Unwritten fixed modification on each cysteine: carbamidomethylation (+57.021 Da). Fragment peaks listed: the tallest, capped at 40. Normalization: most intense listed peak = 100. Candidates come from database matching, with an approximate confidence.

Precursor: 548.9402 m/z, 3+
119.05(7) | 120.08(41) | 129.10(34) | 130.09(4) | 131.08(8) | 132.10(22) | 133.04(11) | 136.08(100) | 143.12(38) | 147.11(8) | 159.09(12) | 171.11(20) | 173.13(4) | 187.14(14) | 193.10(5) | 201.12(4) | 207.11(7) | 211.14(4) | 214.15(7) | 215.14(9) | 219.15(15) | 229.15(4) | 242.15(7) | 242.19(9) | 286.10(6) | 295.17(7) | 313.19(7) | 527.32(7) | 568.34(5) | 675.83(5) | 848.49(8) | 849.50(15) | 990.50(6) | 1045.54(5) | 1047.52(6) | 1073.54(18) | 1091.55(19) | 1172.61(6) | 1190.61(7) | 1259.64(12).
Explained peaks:
136.08,Y immonium
143.12,a2
132.10,y1
171.11,b2
1091.55,b10
1073.54,b10-H2O
133.04,C(cam) immonium
242.19,internal-LK
527.32,b5
295.17,y2
1190.61,b11
990.50,b9
1172.61,b11-H2O
675.83,b12 2+
201.12,internal-TV
173.13,internal-TV-CO
Peptide: AVLKDPNDHTVCYL
How sure: 0.99
Elemental formula: C72H113N19O23S; Calculated mass: 1643.7977 Da; Mass error: +0.6 ppm; Matched intensity: 53%; Organism: Mus musculus; Precursor neutral mass: 1643.799 Da; Cleavage: one end was not made by the enzyme

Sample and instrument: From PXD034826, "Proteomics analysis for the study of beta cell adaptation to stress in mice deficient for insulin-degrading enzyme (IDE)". Origin (species): Mus musculus. Recorded for this sample: strain: NOD; material: pancreatic islets. The protease here was trypsin. The mass spectrometer used for acquisition was timsTOF. Multiply charged fragments may be listed at their singly charged m/z, since the data were charge-deconvoluted.